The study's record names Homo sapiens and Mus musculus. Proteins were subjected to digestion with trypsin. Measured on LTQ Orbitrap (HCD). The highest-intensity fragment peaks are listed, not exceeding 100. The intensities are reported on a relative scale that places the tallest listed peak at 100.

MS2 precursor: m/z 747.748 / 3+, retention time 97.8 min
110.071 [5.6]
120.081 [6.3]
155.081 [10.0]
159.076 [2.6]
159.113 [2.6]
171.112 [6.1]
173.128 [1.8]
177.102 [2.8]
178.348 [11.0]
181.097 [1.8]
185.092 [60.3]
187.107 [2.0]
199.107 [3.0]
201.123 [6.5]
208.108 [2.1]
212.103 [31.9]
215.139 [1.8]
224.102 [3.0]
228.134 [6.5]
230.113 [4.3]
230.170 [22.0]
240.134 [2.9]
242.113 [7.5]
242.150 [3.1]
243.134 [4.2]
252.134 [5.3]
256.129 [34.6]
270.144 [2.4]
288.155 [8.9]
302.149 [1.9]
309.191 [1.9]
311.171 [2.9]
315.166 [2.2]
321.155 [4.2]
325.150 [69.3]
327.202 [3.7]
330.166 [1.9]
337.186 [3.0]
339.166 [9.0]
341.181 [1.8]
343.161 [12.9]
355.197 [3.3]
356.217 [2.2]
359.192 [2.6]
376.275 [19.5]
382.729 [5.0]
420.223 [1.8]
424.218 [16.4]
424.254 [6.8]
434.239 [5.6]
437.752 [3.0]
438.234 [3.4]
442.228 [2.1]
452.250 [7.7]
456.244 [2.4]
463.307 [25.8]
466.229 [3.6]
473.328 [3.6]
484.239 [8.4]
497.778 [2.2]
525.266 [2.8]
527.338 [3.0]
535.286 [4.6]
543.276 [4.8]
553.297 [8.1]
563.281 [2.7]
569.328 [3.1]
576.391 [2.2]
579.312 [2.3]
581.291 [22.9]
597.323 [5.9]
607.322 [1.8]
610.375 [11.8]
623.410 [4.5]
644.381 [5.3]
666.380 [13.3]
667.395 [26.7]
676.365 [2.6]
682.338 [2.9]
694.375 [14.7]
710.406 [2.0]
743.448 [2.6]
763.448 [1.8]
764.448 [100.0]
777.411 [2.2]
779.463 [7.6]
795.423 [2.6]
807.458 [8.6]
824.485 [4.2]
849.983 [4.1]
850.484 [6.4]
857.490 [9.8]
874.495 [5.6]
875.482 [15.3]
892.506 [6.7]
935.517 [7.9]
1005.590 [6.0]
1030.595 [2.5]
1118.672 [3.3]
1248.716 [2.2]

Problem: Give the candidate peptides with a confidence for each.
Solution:
1. (+42.01)-AAASVTPPGSLELLQPGFSK(+229.16), probability 0.99

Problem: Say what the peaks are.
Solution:
y1	376.275
y2	463.307
y3	610.375
y4	667.395
y5	764.448
y5++	382.729
y6	892.506
y7	1005.590
y8	1118.672
y14++	849.983
b2	185.092
b3	256.129
b4	343.161
b5	442.228
b6	543.276
y6-H2O	874.495
y6-NH3	875.482
y6-H2O++	437.752
b4-H2O	325.150
b5-H2O	424.218
b6-H2O	525.266
a3	228.134
a4	315.166
internal-PG	155.081
internal-AS	159.076
internal-SV-CO	159.113
internal-TP-CO	171.112
internal-VT-CO	173.128
internal-TP-H2O	181.097
internal-SV	187.107
internal-TP	199.107
internal-VT	201.123
internal-AAS-H2O	212.103
internal-LE-CO	215.139
internal-PGS-H2O	224.102
internal-AAS	230.113
internal-PGS	242.113
internal-LQ	242.150
internal-LE	243.134
internal-PPG	252.134
internal-SVT-H2O	270.144
internal-SVT	288.155
internal-PGF	302.149
internal-SLE	330.166
internal-PPGS	339.166
internal-PGSL	355.197
internal-LEL	356.217
internal-ASVT	359.192
internal-PPGSL	452.250
internal-PGSLE	484.239
internal-PPGSLE	581.291
internal-PGSLEL	597.323
F immonium	120.081
intact tag	230.170
y14++ isotope	850.484
Another precursor seems to contribute: (+229.16)-VSLDVNHFAPDELTVK(+229.16), charge 3, m/z 748.08; its peaks: y3 576.391, b4 644.381, b5 743.448, b6 857.490, y7 1030.595